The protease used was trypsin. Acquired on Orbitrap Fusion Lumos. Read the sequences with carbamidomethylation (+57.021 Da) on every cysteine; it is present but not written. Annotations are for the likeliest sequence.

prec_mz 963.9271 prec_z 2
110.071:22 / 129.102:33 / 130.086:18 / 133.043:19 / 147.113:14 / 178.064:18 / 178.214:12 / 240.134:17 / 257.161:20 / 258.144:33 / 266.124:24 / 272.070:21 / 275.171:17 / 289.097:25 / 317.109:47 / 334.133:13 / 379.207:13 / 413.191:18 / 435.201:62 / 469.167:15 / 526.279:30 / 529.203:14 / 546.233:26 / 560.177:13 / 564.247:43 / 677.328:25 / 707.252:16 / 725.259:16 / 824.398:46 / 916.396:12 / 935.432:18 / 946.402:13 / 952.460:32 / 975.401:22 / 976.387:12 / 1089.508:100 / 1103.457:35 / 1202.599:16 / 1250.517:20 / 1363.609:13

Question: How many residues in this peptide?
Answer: Number of residues: 16.

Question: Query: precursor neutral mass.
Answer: 1925.840 Da, found by subtracting 1.00728 from the m/z and multiplying the difference by 2.

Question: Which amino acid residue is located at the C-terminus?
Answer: Lysine (K).

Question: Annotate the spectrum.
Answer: 147.113 [y1]; 275.171 [y2]; 435.201 [y3]; 564.247 [y4]; 677.328 [y5]; 824.398 [y6]; 952.460 [y7]; 1089.508 [y8]; 1202.599 [y9]; 317.109 [b4]; 725.259 [b7]; 975.401 [b9]; 1103.457 [b10]; 1250.517 [b11]; 1363.609 [b12]; 129.102 [y1-H2O]; 130.086 [y1-NH3]; 257.161 [y2-H2O]; 258.144 [y2-NH3]; 546.233 [y4-H2O]; 935.432 [y7-NH3]; 560.177 [b6-H2O]; 707.252 [b7-H2O]; 266.124 [internal-HQ]; 289.097 [internal-CQ]; 379.207 [internal-IHQ]; 413.191 [internal-HQF]; 526.279 [internal-FIHQ]; 110.071 [imm(H)]; 133.043 [imm(C(cam))]

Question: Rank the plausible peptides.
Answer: {"SGGDCTFIHQFIECQK": "99%"}

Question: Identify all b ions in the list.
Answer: b4, b7, b9, b10, b11 and b12.

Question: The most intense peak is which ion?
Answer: The peak at m/z 1089.508 is y8: the last 8 residues (HQFIECQK), charge 1+.